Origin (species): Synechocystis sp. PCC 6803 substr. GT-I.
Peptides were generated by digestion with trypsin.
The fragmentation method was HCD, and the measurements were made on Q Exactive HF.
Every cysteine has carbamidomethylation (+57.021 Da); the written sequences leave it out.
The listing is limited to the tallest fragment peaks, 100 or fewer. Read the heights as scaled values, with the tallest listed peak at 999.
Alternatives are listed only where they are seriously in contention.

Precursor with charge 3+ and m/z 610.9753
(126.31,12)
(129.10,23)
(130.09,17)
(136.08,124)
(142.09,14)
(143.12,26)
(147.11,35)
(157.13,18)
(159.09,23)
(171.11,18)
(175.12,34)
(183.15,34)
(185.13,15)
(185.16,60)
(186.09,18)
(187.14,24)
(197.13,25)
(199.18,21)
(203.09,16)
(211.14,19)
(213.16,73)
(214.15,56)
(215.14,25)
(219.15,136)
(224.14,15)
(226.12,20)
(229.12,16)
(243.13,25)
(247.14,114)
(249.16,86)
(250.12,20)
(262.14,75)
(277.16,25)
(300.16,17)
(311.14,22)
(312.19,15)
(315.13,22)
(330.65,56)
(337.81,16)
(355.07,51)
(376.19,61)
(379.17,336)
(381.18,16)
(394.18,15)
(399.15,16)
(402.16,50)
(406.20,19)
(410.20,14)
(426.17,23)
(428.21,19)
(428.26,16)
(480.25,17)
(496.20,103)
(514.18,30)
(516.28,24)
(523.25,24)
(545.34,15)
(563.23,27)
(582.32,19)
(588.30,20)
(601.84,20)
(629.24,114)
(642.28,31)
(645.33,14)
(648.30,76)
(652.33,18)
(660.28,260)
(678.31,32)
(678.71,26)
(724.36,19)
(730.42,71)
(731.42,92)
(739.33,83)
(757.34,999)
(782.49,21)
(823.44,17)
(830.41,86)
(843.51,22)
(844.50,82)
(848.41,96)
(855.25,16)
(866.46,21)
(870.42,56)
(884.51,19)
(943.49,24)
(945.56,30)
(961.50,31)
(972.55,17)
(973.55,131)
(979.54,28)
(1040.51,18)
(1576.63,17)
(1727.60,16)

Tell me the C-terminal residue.
Lysine, symbol K.

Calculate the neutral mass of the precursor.
1829.904 Da = 3 × (m/z − 1.00728).

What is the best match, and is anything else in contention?
YLEGQSIGIIPPGEDDK, confident

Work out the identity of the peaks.
129.10  y1-H2O
130.09  y1-NH3
136.08  Imm-Y
143.12  internal IG-CO
147.11  y1
171.11  internal IG
183.15  internal IP-CO
186.09  internal GQ
211.14  internal IP
215.14  internal LE-CO
243.13  internal LE
249.16  a2
262.14  y2
277.16  b2
300.16  internal LEG
315.13  internal EGQ
330.65  y6^2
379.17  y7^2
381.18  internal PPGE
399.15  internal PGED
402.16  internal EGQS
406.20  b3
428.21  internal LEGQ
496.20  internal PPGED
514.18  internal PGEDD
563.23  y5
642.28  y6-H2O
660.28  y6
678.31  b6
739.33  y7-H2O
757.34  y7
830.41  b8-H2O
848.41  b8
870.42  y8
943.49  b9-H2O
961.50  b9

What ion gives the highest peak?
Assignment for m/z 757.34: y7, i.e. the last 7 residues (PPGEDDK), charge 1+.

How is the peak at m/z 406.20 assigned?
Peak m/z 406.20 -> b3: the first 3 residues (YLE), charge 1+.